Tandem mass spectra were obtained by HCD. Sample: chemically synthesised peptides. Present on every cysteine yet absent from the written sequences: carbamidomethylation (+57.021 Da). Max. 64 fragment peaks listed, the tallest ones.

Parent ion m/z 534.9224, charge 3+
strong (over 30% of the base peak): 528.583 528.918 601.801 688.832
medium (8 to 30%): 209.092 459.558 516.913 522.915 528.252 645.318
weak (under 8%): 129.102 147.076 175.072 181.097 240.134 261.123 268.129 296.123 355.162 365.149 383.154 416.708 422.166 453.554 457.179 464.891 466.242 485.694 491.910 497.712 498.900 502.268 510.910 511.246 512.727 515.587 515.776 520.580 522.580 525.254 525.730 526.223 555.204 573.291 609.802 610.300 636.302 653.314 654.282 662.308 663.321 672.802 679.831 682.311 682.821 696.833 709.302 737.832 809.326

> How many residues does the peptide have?
Its length is 15 residues.

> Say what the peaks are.
416.708 y7(2+), 466.242 y8(2+), 515.776 y9(2+), 573.291 y10(2+), 601.801 y11(2+), 645.318 y12(2+), 688.832 y13(2+), 459.558 y13(3+), 491.910 y14(3+), 129.102 y1-H2O, 679.831 y13-H2O(2+), 209.092 b2-H2O, 296.123 b3-H2O, 383.154 b4-H2O, 555.204 b6-H2O, 528.918 precursor-H2O(3+), 147.076 internal SS-CO, 175.072 internal SS

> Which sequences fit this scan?
EPSSGDVVSMHRSSK, probability 99%